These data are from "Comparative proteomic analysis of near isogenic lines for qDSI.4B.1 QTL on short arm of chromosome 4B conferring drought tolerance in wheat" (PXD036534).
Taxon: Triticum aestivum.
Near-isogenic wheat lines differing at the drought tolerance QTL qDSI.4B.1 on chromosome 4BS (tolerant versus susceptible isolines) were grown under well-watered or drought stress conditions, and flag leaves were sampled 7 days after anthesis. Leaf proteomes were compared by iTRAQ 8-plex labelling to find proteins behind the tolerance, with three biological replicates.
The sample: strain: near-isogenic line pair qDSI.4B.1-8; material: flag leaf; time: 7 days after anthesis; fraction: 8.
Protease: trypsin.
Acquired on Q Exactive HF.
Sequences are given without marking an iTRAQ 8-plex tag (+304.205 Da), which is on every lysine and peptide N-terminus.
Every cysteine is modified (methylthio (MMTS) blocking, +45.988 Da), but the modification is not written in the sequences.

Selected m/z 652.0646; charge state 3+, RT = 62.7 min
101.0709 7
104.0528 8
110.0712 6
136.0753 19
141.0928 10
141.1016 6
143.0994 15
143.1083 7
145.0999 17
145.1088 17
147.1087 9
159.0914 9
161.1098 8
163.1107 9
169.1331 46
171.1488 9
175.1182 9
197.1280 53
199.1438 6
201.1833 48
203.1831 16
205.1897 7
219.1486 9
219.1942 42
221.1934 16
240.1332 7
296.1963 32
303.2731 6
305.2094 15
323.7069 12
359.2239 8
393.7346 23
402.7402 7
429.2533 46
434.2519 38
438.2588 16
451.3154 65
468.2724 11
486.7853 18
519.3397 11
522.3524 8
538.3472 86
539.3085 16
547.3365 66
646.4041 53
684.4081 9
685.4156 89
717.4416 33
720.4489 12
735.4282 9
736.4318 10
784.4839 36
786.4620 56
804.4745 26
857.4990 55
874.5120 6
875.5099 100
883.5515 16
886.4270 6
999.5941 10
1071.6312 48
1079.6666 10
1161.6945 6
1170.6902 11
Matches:
- EIVASAPVVVFSK (prob. 99%)
Chemical formula: C77[13C]14H152N20[15N]2O24
Theoretical neutral mass: 1953.1760 Da
Mass error: -2.1 ppm
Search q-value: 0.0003
Residues the ladder does not order: P7-V8
Marked peaks:
- 451.3154: y1 +K
- 538.3472: y2 +S
- 685.4156: y3 +F
- 784.4839: y4 +V
- 883.5515: y5 +V
- 1079.6666: y7 +PV
- 434.2519: b1 +E
- 547.3365: b2 +I
- 646.4041: b3 +V
- 717.4416: b4 +A
- 804.4745: b5 +S
- 875.5099: b6 +A
- 1071.6312: b8 +PV
- 1170.6902: b9 +V
- 786.4620: b5-H2O
- 857.4990: b6-H2O
- 519.3397: a2
- 169.1331: internal PV-CO
- 171.1488: internal VV-CO
- 197.1280: internal PV
- 199.1438: internal VV
- 296.1963: internal PVV
- 305.2094: whole tag